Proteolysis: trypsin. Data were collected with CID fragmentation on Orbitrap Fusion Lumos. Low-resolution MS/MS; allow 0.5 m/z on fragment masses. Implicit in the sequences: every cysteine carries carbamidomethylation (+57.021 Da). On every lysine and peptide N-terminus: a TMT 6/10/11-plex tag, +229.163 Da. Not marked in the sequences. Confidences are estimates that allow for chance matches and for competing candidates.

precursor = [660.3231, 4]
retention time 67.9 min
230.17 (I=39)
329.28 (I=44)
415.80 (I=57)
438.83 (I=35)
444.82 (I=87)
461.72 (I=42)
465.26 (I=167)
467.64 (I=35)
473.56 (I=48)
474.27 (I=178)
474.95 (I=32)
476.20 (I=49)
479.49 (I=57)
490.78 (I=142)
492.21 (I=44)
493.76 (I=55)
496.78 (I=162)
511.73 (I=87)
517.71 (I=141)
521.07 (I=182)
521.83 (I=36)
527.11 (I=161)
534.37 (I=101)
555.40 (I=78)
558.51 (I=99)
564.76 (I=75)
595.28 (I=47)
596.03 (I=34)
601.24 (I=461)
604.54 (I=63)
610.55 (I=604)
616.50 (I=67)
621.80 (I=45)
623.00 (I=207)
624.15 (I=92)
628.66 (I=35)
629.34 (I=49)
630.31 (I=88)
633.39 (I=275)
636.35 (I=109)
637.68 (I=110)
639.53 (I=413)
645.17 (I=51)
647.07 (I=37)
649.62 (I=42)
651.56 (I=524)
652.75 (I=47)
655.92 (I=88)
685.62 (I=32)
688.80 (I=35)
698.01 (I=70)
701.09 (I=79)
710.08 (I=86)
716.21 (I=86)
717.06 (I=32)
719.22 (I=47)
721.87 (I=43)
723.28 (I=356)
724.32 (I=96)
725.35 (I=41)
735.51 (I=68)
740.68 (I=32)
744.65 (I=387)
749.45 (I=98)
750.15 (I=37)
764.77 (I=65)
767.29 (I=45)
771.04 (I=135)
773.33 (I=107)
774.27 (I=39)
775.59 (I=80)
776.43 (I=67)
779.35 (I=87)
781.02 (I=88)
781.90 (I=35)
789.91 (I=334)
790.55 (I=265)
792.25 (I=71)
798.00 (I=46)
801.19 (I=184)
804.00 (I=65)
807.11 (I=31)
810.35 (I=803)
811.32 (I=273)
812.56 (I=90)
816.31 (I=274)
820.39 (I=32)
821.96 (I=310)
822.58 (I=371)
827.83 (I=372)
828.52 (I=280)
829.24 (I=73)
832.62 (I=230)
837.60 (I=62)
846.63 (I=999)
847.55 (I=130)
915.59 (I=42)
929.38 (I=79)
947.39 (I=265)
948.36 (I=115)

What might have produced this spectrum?
  VYHKEESSCIHSSCTAER	99%

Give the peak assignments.
329.28: b1, 474.27: b2-18 or y8^2+, 476.20: y4, 492.21: b2, 527.11: b9^3+, 558.51: b5^2+, 601.24: a3, 610.55: b11^3+ or y10^2+, 623.00: b6^2+, 629.34: b3, 636.35: y5, 639.53: b12^3+, 655.92: prec-18^4+, 710.08: b8^2+, 723.28: y6, 724.32: y6 13C, 779.35: b16^3+, 781.02: b9-18^2+, 789.91: b9^2+, 810.35: y7, 811.32: y7 13C, 846.63: b10^2+, 929.38: y8-18, 947.39: y8, 948.36: y8 13C

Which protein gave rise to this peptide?
Alpha-1-inhibitor 3 (A1i3, P14046), residues 421 to 438 (shared; other genes: 2).

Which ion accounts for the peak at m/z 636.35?
The peak at m/z 636.35 comes from y5, that is, the last 5 residues (CTAER), charge 1+.